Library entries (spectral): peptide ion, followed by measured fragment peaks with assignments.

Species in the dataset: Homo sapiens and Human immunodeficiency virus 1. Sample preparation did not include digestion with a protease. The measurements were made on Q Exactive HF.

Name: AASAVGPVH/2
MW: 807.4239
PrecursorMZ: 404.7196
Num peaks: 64
60.045 9 imm. S
70.066 32 imm. P
72.081 35 imm. V
74.060 5
79.022 12
84.081 11
86.097 11
98.985 28
102.092 6
104.071 42
110.072 39 imm. H
115.087 77 a2
122.082 51
129.103 12
131.082 26 int. AS-CO
132.066 52
134.082 6
143.083 69 b2
143.118 6
155.083 5 int. GP
156.078 100 y1
159.077 27 int. AS
174.993 48
185.093 7
187.144 30
212.103 30 b3-H2O
212.140 6
213.124 5
214.868 15
226.157 6
230.115 17 b3
232.962 6
240.135 7 int. SAV-H2O
242.140 7
251.000 24
252.927 5
255.145 14 y2
258.146 7 int. SAV
264.909 7
264.945 6
266.945 55
282.919 31
283.140 31 b4-H2O
284.187 7
284.956 6
301.152 13 b4
302.197 18
304.141 12
325.224 7
326.948 67
327.080 9
352.198 15 y3
386.202 7
391.210 6 y4-H2O
409.220 80 y4
498.269 7
508.289 40 y5
579.327 7 y6
595.322 8
603.313 23
666.359 9 y7
773.419 10
809.439 85
925.152 8
Estimated probability: 99%

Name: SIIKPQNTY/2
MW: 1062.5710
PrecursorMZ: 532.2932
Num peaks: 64
74.060 11 imm. T
84.045 10 imm. Q-NH3
84.081 56 imm. K-NH3
86.097 54 imm. L/I
87.055 6 imm. N
101.071 4 imm. Q
101.107 2 imm. K
102.055 4
104.053 3
110.071 10
115.087 4
120.081 20
128.107 3
129.102 68
136.076 17 imm. Y
141.102 2
155.118 3
159.092 2
165.055 7
166.086 3
169.097 2
173.129 100 a2
182.081 16 y1
183.113 2 b2-H2O
200.140 4
201.124 32 b2
207.133 2
216.098 3 int. NT
226.119 7 int. PQ
226.155 3 int. KP
240.134 2
242.186 5 int. IK
249.124 9
265.118 2 y2-H2O
277.119 3
283.129 7 y2
314.208 3 b3
340.162 4 int. PQN
379.162 2 y3-H2O
441.210 4 int. PQNT
564.313 2
569.304 2
581.341 2
604.273 4 y5-H2O
605.256 5 y5-NH3
622.284 16 y5
654.394 2
667.414 2 b6
682.389 4
716.406 2
750.379 6 y6
758.352 4
781.457 3 b7
787.413 16
846.434 3 y7-NH3
863.466 12 y7
879.420 5
932.494 2
934.512 4
949.523 4
1032.541 2
1045.579 3
1062.603 17
1154.545 3
Estimated probability: 99%

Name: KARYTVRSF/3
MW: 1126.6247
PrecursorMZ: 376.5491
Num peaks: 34
84.081 49 imm. K-NH3
86.097 3
110.071 2
120.081 5 imm. F
129.102 3
136.076 2 imm. Y
166.086 2 y1
211.119 2
253.118 1 y2
409.219 3 y3
474.282 1
508.288 3 y4
575.329 1
603.325 2 b5-NH3
609.335 2 y5
747.426 2
772.398 3 y6
841.467 1
852.468 18
858.495 2 b7-NH3
876.504 2
880.463 1
928.499 5 y7
950.408 5
955.511 2
963.537 38
980.563 2
981.527 2 y8-H2O
999.536 100 y8
1009.520 2
1027.531 4
1092.594 3
1110.604 66
1127.631 5 prec
Estimated probability: 99%

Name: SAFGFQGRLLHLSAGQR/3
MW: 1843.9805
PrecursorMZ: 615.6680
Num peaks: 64
129.102 32
131.082 20 a2
132.102 5
136.076 43
159.076 14 b2
165.055 4
166.086 14
174.066 3
175.087 4
182.081 8
183.149 8
187.108 4
201.123 4 int. LS
203.139 4
211.144 5
226.155 3
235.119 6
235.144 19
261.123 4
263.139 5
283.129 8
306.145 3 b3
311.146 3
319.111 4
431.237 3 y4
488.217 5
515.261 7
518.268 29 y5
543.735 6
554.269 7
625.267 5
631.352 27 y6
717.403 3
725.831 16
731.822 5
745.399 9
756.342 4
768.410 18 y7
782.374 8
791.357 4
830.899 13
871.372 3
904.421 8
947.475 9 b9-NH3
964.501 6 b9
968.421 68
1028.579 4
1029.452 4
1049.588 4 a10
1056.573 5
1077.583 16 b10
1186.646 6 a11
1207.700 11 y11
1214.649 16 b11
1228.641 28
1335.759 18 y12
1482.827 25 y13
1522.823 5 y14-NH3
1539.848 88 y14
1669.899 4 y15-NH3
1686.916 100 y15
1757.961 3 y16
1827.899 4
1844.984 43 prec
Estimated probability: 99%

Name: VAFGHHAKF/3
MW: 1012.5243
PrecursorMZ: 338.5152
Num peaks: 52
72.081 100 imm. V
84.081 4 imm. K-NH3
110.071 9 imm. H
120.081 47 imm. F
129.102 17
143.118 25 a2
166.086 15 y1
171.113 10 b2
177.102 1 int. FG-CO
191.118 25 int. AF-CO
195.087 3 int. GH
200.139 4 int. AK
205.097 2 int. FG
209.103 6 int. HA
219.113 5 int. AF
275.125 3 int. HH
277.155 1 y2-NH3
294.181 6 y2
314.136 4
324.145 2
328.151 1
332.147 3 int. GHH
342.156 3 int. FGH
365.218 3 y3
385.198 1
403.183 5 int. GHHA
413.193 1 int. AFGH
451.220 2
474.257 4 int. HHAK
479.215 2 int. FGHH
496.241 2
502.277 9 y4
522.257 3
531.278 9
532.242 1
549.289 2
550.252 6
593.294 1
621.289 3
621.324 1
639.336 10 y5
661.318 5
673.388 8
678.347 17
696.357 23 y6
749.383 10
767.394 4
825.415 3
843.426 20 y7
879.424 1
896.451 3
914.462 15 y8
Estimated probability: 99%

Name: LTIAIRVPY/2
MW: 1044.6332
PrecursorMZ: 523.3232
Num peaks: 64
74.060 15 imm. T
84.044 12
84.081 53
86.096 100 imm. L/I
88.039 3
102.055 4
104.053 3
104.071 4
110.071 13
115.087 4
120.081 42
129.102 60
131.082 4
132.102 6
136.076 10 imm. Y
143.118 3
157.134 5 int. IA-CO
160.043 4
166.086 18
169.134 3
173.103 3
173.129 4
182.081 5 y1
185.129 8 int. IA
187.144 63 a2
197.129 8 b2-H2O
201.135 7
215.139 26 b2
219.149 6
226.155 5
228.134 2
233.150 3
240.134 2
242.186 3
247.144 2
267.116 4
267.134 3
279.134 11 y2
283.237 4
286.176 3 int. TIA
309.127 4
310.213 7 b3-H2O
311.146 3
324.190 2
353.117 3
367.139 5
399.271 4
405.198 3
521.309 3
534.304 5 y4
537.314 2
556.309 3
634.392 3
647.387 18 y5
668.445 4 b6
669.393 3
718.425 28 y6
767.515 2 b7
831.509 20 y7
834.472 4
881.457 3
932.558 3 y8
1045.515 6
1047.434 16
Estimated probability: 99%